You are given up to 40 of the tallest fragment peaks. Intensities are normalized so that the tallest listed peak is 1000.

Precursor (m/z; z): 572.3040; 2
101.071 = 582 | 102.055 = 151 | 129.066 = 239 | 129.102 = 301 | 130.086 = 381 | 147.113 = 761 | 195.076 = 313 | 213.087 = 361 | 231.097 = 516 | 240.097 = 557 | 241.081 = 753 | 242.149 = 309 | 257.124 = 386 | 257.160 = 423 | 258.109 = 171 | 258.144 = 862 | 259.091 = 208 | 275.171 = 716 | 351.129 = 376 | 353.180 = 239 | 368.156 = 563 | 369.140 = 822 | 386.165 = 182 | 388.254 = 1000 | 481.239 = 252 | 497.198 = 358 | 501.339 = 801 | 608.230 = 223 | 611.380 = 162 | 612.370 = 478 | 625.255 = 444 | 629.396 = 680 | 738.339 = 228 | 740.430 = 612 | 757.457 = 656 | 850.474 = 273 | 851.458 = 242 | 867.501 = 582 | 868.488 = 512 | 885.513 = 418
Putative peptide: EEQQQLLQK (confidence 99%)
Molecular formula: C48H82N14O18
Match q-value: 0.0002
Order taken from the database: none
Marked peaks: y3 388.25 | y2-NH3 258.14 | b3-H2O 369.14 | y4 501.34 | y1 147.11 | b2-H2O 241.08 | y2 275.17 | y5 629.40 | y6 757.46 | y6-NH3 740.43 | immonium Q 101.07 | int. EQQ-H2O 368.16 | int. EQ-H2O 240.10 | a2 231.10 | y7-NH3 868.49 | y5-NH3 612.37 | b5-H2O 625.26 | y2-H2O 257.16 | y7 885.51 | int. QQ 257.12 | y1-NH3 130.09 | b4-H2O 497.20 | int. QL 242.15 | y1-H2O 129.10 | b6-H2O 738.34 | b2 259.09 | int. EQQ 386.17 | int. EQ 258.11 | a1 102.06

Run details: The digest was prepared with trypsin. Which instrument? Orbitrap Fusion Lumos.